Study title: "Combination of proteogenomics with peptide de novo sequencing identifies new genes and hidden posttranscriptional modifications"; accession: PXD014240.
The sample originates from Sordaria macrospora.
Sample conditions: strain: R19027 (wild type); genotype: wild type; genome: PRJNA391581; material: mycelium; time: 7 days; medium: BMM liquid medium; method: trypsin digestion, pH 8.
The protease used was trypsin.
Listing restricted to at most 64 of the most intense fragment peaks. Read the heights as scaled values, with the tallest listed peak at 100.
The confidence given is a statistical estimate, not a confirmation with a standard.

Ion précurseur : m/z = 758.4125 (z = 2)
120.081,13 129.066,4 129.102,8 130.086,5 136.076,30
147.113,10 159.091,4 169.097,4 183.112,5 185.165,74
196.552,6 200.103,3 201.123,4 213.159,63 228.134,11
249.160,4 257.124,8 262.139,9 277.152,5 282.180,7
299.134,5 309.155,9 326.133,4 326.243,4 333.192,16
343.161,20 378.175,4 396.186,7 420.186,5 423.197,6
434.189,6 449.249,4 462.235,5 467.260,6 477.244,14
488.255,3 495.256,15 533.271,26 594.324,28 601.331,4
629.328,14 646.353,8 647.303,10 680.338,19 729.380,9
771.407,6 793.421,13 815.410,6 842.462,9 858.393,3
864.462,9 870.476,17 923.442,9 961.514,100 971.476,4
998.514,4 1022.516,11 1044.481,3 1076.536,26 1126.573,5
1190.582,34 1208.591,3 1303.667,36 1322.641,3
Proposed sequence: IVLNDPALFAEWK
Estimated confidence: secure
Not ruled out: none
Backbone bonds with an ion: 11 of 12 | Protein: Aspartate aminotransferase (SMACR_01203, A0A8S8ZXZ0) | Peptide ends: one end was not made by the enzyme
What each peak is: y_8 at 961.514; a_2 at 185.165; b_2 at 213.159; y_11 at 1303.667; y_10 at 1190.582; y_4 at 533.271; y_9 at 1076.536; internal-LND at 343.161; y_5 at 680.338; y_2 at 333.192; internal-PALFAE at 629.328; imm F at 120.081; y_6 at 793.421; internal-LN at 228.134; y_1 at 147.113; y_7 at 864.462; y_1-H2O at 129.102; internal-PAL at 282.180; y_3 at 462.235; y_1-NH3 at 130.086; internal-PA at 169.097; imm W at 159.091; b_3 at 326.243